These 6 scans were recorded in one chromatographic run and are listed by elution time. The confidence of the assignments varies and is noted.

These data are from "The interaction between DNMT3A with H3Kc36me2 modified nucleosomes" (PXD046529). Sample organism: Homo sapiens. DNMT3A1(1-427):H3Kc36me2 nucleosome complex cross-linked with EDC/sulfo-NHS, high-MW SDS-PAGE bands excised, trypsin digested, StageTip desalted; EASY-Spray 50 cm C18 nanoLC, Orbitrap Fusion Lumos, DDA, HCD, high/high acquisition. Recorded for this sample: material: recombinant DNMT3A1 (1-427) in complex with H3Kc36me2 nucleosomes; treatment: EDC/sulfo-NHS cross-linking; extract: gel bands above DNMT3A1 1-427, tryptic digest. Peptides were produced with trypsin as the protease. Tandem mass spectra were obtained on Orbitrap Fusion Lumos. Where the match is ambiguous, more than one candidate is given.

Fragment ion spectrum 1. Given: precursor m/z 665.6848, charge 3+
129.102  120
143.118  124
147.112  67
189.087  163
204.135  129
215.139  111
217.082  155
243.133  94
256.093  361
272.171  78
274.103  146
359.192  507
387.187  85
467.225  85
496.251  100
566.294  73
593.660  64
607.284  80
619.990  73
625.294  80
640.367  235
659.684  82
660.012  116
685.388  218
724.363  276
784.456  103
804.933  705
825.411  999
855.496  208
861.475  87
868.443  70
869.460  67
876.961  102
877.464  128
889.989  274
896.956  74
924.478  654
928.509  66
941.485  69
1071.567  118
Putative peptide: none found

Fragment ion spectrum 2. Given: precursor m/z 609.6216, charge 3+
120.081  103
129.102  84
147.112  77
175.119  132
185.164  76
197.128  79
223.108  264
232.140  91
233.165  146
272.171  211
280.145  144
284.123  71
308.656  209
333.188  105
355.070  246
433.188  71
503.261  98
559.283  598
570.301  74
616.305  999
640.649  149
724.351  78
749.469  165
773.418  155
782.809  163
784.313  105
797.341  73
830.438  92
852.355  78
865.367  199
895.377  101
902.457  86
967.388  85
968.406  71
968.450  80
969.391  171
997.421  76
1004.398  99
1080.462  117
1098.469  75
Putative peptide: GGAPAEGEGAAETLPE[+57.0215]ASR (very low, 30%); or [+57.0215]-GGAPAEGEGAAETLPEASR (very low, 5%)
Peak annotations (top candidate): y1 = 175.119; y3 = 333.188; y5 = 616.305; y5++ = 308.656; y7 = 830.438; b10 = 797.341; b12 = 997.421; b13 = 1098.469; b13-H2O = 1080.462

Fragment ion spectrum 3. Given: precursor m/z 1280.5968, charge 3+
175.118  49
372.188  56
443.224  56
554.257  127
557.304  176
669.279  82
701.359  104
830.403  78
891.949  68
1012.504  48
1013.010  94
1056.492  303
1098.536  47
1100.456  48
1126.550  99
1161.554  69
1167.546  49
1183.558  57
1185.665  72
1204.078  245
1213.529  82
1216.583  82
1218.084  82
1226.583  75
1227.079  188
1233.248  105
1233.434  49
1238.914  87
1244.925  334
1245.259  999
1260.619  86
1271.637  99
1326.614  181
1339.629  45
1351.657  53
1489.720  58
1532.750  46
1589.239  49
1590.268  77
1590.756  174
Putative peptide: [+42.0106]-SPSM[+15.9949]AQDSGASELLPNGDLEKRSEPQPEEGSPAGGQK as its M+1 isotope (fairly high, 90%)
Peak annotations: y6 = 557.304; y8 = 701.359; y9 = 830.403; y11 = 1056.492; y19++ = 1012.504; y21++ = 1098.536; y23++ = 1204.078; y24++ = 1260.619; y30++ = 1532.750; y31++ = 1590.268; y4-NH3 = 372.188; y5-NH3 = 443.224; y12-NH3 = 1167.546; b30-H2O++ = 1589.239; y19++ iso1 = 1013.010

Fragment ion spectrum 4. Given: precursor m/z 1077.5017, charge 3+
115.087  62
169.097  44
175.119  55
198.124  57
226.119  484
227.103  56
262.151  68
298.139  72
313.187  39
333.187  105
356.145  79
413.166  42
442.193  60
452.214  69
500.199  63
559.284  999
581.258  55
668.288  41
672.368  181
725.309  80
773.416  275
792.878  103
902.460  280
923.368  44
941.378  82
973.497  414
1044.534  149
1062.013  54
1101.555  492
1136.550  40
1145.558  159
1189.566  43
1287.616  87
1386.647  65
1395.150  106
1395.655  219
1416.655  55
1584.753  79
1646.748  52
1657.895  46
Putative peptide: unassigned

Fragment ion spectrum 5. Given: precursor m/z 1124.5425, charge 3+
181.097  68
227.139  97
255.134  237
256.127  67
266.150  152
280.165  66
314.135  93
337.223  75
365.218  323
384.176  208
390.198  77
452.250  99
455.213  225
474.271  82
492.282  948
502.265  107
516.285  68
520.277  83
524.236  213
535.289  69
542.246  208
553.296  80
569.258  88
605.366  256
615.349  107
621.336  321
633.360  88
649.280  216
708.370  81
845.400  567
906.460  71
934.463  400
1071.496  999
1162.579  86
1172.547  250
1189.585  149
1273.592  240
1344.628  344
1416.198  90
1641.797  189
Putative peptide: [+26.0157]-VEEASPPAVQQPTDPASPTVATTPEPVGSDAGDK (very low, 35%)
Peak annotations: y4 = 390.198; y7 = 649.280; y9 = 845.400; y11 = 1071.496; y12 = 1172.547; y13 = 1273.592; y14 = 1344.628; y17 = 1641.797; b2 = 255.134; b3 = 384.176; b4 = 455.213; b5 = 542.246; b9 = 906.460; b11 = 1162.579; b5-H2O = 524.236; a2 = 227.139; internal-ASP = 256.127; internal-PPA = 266.150; internal-PTD = 314.135; internal-PPAV = 365.218; internal-PASPTV = 553.296; internal-PTDPAS = 569.258; internal-PPAVQQ = 621.336

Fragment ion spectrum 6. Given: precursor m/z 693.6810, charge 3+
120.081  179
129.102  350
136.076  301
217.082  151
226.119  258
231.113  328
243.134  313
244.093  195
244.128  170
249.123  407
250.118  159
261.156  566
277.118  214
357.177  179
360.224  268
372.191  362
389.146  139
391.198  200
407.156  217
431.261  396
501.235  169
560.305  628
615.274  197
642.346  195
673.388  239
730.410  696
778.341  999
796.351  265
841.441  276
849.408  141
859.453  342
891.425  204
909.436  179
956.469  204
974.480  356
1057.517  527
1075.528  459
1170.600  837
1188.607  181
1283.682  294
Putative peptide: EFLENYLLT[-18.0106]DEGLEAVNK (medium, 70%); or EFLENYLLTD[-18.0106]EGLEAVNK (very low, 10%)
Peak annotations (top candidate): y2 = 261.156; y3 = 360.224; y4 = 431.261; y5 = 560.305; y6 = 673.388; y7 = 730.410; y8 = 859.453; y9 = 974.480; y10 = 1057.517; y11 = 1170.600; y12 = 1283.682; y12++ = 642.346; b2 = 277.118; b6 = 796.351; b7 = 909.436; y1-H2O = 129.102; y2-NH3 = 244.128; y8-H2O = 841.441; y9-H2O = 956.469; b3-H2O = 372.191; b4-H2O = 501.235; b5-H2O = 615.274; b6-H2O = 778.341; b7-H2O = 891.425; a2 = 249.123; internal-LE = 243.134; internal-EN = 244.093; internal-LEN = 357.177; internal-ENY-H2O = 389.146; internal-NYL = 391.198; internal-ENY = 407.156; Imm-F = 120.081; Imm-Y = 136.076